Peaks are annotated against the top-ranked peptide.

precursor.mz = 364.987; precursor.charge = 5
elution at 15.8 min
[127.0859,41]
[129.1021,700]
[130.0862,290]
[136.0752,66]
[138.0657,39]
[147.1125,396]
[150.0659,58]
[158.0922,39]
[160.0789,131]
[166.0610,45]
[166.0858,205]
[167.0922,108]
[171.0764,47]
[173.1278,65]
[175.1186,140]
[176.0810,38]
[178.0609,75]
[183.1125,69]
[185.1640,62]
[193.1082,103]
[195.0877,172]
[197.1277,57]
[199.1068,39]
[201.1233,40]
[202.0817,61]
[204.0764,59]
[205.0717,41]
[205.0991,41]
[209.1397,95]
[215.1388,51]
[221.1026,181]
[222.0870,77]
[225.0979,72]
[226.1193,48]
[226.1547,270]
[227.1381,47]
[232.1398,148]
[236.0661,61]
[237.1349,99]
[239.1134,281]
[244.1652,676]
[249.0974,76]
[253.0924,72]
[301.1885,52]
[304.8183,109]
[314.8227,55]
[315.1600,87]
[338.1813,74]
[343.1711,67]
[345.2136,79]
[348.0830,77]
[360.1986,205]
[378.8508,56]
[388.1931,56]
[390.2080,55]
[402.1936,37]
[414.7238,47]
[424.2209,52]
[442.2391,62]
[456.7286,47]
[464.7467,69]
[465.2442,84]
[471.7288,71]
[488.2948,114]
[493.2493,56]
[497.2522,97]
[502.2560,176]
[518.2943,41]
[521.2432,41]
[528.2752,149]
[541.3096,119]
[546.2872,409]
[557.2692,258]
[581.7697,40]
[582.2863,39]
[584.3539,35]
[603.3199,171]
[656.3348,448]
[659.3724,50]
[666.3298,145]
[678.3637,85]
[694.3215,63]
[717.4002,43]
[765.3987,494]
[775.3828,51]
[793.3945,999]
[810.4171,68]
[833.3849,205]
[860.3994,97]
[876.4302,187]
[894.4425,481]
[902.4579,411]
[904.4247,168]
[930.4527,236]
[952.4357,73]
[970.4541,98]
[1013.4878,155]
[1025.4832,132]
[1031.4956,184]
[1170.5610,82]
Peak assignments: y1-H2O+ (129.1021); y2+ (244.1652); y5+ (546.2872); y1+ (147.1125); y1-NH3+ (130.0862); y2-H2O+ (226.1547); y5-H2O+ (528.2752); b9+ (1025.4832); y3+ (345.2136); internal-THV (338.1813); internal-LRGD (442.2391); y7-NH3++ (390.2080); y6+ (659.3724); y2-NH3+ (227.1381); a2+ (205.0991); b10++ (581.7697)
Suggested sequence: MTHVLRGDDHISNTPK
Posterior probability: 90%
Modifications: none
Molecular formula: C76H125N25O25S
Theoretical neutral mass: 1819.8999 Da
Intensity explained: 25%
Backbone bonds with an ion: 6 of 15
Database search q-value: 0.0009
From protein: Glutamate--tRNA ligase (gltX, A0A0B6ADX5)
Position in protein: 209-224

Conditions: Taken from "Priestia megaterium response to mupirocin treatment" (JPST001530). Sample source (organism): Priestia megaterium NBRC 15308 = ATCC 14581. Recorded for this sample: strain: NBRC 15308 (ATCC 14581). Protease: trypsin. Data were collected on Q Exactive.